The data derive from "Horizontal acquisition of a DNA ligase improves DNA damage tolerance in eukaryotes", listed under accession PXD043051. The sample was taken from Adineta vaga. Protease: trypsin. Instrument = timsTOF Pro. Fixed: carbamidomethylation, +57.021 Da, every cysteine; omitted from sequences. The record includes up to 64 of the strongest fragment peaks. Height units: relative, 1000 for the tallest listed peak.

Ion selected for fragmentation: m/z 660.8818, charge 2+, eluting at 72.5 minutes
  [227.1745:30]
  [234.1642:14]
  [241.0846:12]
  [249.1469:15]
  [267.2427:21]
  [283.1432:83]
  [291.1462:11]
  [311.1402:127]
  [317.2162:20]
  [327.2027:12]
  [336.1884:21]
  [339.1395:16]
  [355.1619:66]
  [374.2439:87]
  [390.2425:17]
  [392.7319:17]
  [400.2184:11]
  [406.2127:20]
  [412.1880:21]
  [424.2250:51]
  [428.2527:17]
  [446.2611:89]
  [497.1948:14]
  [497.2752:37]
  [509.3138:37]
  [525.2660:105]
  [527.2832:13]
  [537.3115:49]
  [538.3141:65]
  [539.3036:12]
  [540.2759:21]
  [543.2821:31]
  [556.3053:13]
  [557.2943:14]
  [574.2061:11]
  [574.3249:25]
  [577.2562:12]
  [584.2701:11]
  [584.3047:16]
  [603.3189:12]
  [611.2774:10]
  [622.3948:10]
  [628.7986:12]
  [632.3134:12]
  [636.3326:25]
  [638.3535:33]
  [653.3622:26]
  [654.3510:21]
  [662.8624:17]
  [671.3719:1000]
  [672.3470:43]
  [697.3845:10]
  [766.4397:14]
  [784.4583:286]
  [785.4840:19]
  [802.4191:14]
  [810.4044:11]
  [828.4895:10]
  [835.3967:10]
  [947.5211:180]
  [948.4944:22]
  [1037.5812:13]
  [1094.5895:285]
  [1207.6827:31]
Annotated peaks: 317.22 y3, 446.26 y4, 574.32 y5, 671.37 y6, 336.19 y6++, 784.46 y7, 392.73 y7++, 947.52 y8, 1094.59 y9, 1207.68 y10, 227.17 b2, 374.24 b3, 537.31 b4, 428.25 y4-H2O, 556.31 y5-H2O, 557.29 y5-NH3, 653.36 y6-H2O, 654.35 y6-NH3, 766.44 y7-H2O, 509.31 a4, 283.14 internal FY-CO, 311.14 internal FY, 355.16 internal PQE, 424.23 internal IFY, 525.27 internal PQEGL
Plausible peptides:
1. LIFYIPQEGLK (confidence 99%)
PTMs: none; Chemical formula: C65H101N13O16; Precursor error: +0.1 ppm; Intensity explained: 79%; Bond coverage: 8 of 10; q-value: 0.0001; From protein: WD repeat-containing protein 75 second beta-propeller domain-containing protein (EDS130_LOCUS26125, A0A815ZCR6); Protein positions: 658-668